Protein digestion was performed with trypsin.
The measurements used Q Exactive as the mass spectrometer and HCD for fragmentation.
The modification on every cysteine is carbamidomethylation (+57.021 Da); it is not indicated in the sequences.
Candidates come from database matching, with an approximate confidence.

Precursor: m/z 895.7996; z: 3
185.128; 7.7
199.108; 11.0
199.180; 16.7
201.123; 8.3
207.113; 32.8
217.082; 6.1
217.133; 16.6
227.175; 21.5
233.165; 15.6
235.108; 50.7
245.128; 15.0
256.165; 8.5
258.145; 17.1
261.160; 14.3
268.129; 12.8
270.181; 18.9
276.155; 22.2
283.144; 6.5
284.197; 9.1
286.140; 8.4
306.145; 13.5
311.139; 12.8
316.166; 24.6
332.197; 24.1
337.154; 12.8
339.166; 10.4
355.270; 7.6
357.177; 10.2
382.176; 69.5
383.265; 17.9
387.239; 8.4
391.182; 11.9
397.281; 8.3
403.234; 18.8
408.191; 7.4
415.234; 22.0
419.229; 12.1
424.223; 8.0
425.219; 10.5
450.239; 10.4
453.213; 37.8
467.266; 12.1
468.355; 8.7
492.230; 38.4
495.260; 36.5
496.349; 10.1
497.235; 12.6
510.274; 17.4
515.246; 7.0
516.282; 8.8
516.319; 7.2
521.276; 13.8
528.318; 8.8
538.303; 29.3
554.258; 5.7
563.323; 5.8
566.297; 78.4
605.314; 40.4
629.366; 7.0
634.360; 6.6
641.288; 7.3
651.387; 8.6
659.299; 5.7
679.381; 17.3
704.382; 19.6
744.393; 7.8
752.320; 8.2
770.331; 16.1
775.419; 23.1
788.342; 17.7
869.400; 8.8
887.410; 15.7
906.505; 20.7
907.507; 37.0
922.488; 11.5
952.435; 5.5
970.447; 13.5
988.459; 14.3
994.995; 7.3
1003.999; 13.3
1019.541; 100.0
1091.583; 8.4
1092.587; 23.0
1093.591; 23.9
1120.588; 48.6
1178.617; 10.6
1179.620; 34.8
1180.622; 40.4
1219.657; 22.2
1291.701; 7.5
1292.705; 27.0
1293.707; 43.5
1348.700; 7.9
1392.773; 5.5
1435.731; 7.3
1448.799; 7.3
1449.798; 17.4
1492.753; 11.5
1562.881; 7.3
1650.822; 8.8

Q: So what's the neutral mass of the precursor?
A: Mass (neutral) 2684.377 Da, computed as (m/z − 1.00728) × 3.

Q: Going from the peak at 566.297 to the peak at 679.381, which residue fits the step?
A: The gap amounts to 113.084; the matching residue is leucine or isoleucine (L/I) at residue mass 113.084.

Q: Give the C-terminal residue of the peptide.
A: It is lysine (K).

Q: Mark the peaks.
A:
276.155	y2
391.182	y3
492.230	y4
605.314	y5
704.382	y6
775.419	y7
922.488	y8
1019.541	y9
510.274	y9²⁺
1120.588	y10
1219.657	y11
1348.700	y12
1435.731	y13
1492.753	y14
1650.822	y16
1003.999	y20²⁺
235.108	b2
382.176	b3
495.260	b4
566.297	b5
679.381	b6
258.145	y2-H2O
994.995	y20-H2O²⁺
207.113	a2
467.266	a4
538.303	a5
651.387	a6
185.128	internal-IA
199.108	internal-PT
201.123	internal-VT
217.082	internal-SE
217.133	internal-PF-CO
233.165	internal-FI-CO
245.128	internal-PF
261.160	internal-FI
268.129	internal-PTS-H2O
283.144	internal-YF-CO
284.197	internal-AVI
286.140	internal-PTS
311.139	internal-YF
316.166	internal-PFA
332.197	internal-FIA
357.177	internal-PTSA
415.234	internal-PFAV
424.223	internal-YFI
515.246	internal-PTSAGT
528.318	internal-PFAVI
629.366	internal-PFAVIT

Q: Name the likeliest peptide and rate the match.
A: AYFIAIPTSAGTGSEVTPFAVITDEK
Chance of being right: 99%

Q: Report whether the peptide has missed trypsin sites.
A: Count: 0.